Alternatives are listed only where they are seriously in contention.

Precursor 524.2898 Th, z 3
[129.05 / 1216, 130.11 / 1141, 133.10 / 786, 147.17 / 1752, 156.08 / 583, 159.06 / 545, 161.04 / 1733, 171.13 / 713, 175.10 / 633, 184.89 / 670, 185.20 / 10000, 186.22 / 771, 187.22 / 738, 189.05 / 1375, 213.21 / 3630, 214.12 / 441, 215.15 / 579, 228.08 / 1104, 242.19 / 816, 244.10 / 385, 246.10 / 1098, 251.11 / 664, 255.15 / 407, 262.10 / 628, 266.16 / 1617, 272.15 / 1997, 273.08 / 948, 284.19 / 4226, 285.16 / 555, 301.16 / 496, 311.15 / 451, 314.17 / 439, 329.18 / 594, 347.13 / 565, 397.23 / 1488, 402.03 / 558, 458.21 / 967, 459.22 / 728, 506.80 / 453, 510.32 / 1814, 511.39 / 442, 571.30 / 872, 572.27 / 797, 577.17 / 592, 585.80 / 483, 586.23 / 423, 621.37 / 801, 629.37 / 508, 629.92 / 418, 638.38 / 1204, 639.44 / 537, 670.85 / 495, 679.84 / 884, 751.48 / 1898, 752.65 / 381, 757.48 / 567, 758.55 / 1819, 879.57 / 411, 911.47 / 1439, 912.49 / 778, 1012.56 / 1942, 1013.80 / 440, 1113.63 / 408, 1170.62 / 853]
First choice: VLTSGTTC[Carbamidomethyl]LQLIHK [confident, 99%]
Mods: carbamidomethylation on C8
Elemental formula: C68H119N19O21S
Monoisotopic mass: 1569.8549 Da
Precursor mass error: -4.6 ppm
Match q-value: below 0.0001
Species: Prymnesium parvum
Order not shown by the fragments: V1-L2
Explained peaks: 147.17 is y1 | 284.19 is y2 | 397.23 is y3 | 510.32 is y4 | 638.38 is y5 | 751.48 is y6 | 911.47 is y7 | 1012.56 is y8 | 506.80 is y8++ | 1113.63 is y9 | 1170.62 is y10 | 585.80 is y10++ | 629.37 is y11++ | 679.84 is y12++ | 213.21 is b2 | 314.17 is b3 | 458.21 is b5 | 129.05 is y1-H2O | 266.16 is y2-H2O | 621.37 is y5-NH3 | 670.85 is y12-H2O++ | 185.20 is a2 | 511.39 is y4 isotope | 639.44 is y5 isotope | 752.65 is y6 isotope | 912.49 is y7 isotope

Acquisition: Origin (species): Prymnesium parvum. Sample details: strain: 12B1; material: lyophilized cell pellet; extract: tryptic peptides (urea/SDS lysate). Digestion: trypsin. Instrument: Orbitrap Fusion (fragmentation by HCD). Low-resolution MS/MS; allow 0.5 m/z on fragment masses.